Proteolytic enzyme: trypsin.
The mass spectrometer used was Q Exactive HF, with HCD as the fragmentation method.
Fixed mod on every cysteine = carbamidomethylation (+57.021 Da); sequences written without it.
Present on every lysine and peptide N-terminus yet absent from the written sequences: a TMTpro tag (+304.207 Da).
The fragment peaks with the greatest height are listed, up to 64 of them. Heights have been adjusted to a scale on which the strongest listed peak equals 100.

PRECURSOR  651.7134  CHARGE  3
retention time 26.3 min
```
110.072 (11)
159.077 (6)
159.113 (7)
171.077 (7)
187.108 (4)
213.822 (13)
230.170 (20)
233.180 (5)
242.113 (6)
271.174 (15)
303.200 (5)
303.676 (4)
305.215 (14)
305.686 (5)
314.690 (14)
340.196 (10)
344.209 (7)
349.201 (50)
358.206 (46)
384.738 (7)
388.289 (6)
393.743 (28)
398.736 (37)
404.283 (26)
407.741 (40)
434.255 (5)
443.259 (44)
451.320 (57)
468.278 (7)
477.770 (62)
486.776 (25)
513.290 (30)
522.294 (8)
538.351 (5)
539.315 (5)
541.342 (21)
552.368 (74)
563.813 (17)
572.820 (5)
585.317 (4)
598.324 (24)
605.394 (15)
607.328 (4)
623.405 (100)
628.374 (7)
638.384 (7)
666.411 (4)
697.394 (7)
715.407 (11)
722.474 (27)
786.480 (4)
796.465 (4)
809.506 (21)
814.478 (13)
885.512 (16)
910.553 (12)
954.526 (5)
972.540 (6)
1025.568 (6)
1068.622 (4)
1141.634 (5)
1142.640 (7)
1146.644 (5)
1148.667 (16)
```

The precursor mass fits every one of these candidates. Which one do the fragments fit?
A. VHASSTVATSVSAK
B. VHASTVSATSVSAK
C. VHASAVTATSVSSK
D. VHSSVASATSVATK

(D)
Matched b and y fragment ions: 4 for A, 4 for B, 6 for C and 22 for D.

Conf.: confident
Fragment ions:
110.072	imm. H
159.077	int. AS
159.113	int. SV-CO
187.108	int. SV
271.174	b2²⁺
303.200	y3-H2O²⁺
305.215	cleaved tag
305.686	b3-H2O²⁺
314.690	b3²⁺
349.201	b4-H2O²⁺
358.206	b4²⁺
398.736	b5-H2O²⁺
404.283	b1
407.741	b5²⁺
434.255	b6-H2O²⁺
443.259	b6²⁺
451.320	y1
477.770	b7-H2O²⁺
486.776	b7²⁺
513.290	b8-H2O²⁺
522.294	b8²⁺
541.342	b2
552.368	y2
563.813	b9-H2O²⁺
572.820	b9²⁺
605.394	y3-H2O
607.328	b10-H2O²⁺
623.405	y3
628.374	b3
697.394	b4-H2O
715.407	b4
722.474	y4
786.480	a5
796.465	b5-H2O
809.506	y5
814.478	b5
885.512	b6
910.553	y6
954.526	b7-H2O
972.540	b7
1025.568	b8-H2O
1068.622	y8